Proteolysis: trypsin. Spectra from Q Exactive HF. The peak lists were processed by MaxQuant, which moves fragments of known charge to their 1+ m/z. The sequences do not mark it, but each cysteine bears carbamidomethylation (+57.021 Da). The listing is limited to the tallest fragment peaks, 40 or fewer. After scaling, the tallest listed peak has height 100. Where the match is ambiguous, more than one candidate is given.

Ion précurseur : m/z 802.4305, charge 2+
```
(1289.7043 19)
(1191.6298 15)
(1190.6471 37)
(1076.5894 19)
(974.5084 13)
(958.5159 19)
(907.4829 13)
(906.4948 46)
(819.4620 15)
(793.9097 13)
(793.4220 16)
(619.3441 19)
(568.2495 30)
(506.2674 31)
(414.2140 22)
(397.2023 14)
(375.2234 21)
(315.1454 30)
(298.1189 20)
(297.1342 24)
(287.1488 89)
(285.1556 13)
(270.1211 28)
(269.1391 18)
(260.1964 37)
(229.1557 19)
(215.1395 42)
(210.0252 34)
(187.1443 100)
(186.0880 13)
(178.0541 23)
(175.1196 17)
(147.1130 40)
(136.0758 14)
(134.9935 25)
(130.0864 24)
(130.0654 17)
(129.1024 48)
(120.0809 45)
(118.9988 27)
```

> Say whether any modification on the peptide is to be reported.
No.

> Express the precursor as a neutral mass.
1602.846 Da; that is (m/z − 1.00728) times 2.

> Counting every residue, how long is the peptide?
It contains 14 residues.

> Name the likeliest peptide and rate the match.
#1 QWVNGLSSLIMDLK [99%]

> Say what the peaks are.
* 287.1488 = a2
* 129.1024 = y1-H2O
* 906.4948 = y8
* 147.1130 = y1
* 1190.6471 = y11
* 260.1964 = y2
* 506.2674 = y4
* 568.2495 = b5-NH3
* 315.1454 = b2
* 297.1342 = b2-H2O
* 130.0864 = y1-NH3
* 414.2140 = b3
* 375.2234 = y3
* 298.1189 = b2-NH3
* 1289.7043 = y12
* 619.3441 = y5
* 1076.5894 = y10
* 793.4220 = parent-H2O^2+
* 819.4620 = y7
* 793.9097 = parent-NH3^2+
* 285.1556 = internal NGL

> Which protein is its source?
Clustered mitochondria protein 1 (CLU1, Q03690, Saccharomyces cerevisiae), residues 1194 to 1207.

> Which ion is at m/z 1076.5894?
m/z: 1076.5894 | Ion: y10 | Description: the last 10 residues (GLSSLIMDLK), charge 1+

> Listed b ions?
b2 and b3.

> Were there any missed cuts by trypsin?
It has none.